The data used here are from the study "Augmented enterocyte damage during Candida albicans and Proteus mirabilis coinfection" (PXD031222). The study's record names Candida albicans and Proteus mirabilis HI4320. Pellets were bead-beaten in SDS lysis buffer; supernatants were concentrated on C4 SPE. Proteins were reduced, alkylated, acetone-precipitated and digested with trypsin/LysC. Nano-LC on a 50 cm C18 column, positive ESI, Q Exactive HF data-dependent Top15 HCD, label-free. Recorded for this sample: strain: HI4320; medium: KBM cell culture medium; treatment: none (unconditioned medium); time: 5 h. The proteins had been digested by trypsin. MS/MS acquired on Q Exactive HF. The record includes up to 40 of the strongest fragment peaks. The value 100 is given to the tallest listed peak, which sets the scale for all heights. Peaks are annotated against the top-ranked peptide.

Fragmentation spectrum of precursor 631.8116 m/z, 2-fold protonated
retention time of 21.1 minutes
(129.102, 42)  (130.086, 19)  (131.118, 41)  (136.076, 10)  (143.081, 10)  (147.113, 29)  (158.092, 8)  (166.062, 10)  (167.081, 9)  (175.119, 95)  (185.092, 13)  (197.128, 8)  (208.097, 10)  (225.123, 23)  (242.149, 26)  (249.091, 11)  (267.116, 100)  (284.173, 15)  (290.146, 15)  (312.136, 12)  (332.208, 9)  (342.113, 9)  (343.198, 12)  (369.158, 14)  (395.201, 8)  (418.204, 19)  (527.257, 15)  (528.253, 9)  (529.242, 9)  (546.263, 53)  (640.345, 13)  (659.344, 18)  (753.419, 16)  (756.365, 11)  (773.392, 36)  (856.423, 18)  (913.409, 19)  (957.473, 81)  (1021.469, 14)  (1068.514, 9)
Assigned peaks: y1-NH3 158.092, y1 175.119, b2-NH3 225.123, b2 242.149, y2 290.146, b3 343.198, y3 418.204, y4-H2O 528.253, y4-NH3 529.242, y4 546.263, y5 659.344, y6-NH3 756.365, y6 773.392, y7-CH4SO 856.423, y8-CH4SO 957.473, y8 1021.469
Hits: {"IQTM(+15.99)NIQQDR": 0.99}
Modifications: oxidation on M4; Chemical formula: C50H87N17O19S; Cleavages seen: 8 of 9; Protein match: Protein HflC (hflC, B4F269); Location: 69-78; Taxon: Proteus mirabilis; Precursor neutral mass: 1261.609 Da; Order not fixed by the main ion series: I1-Q2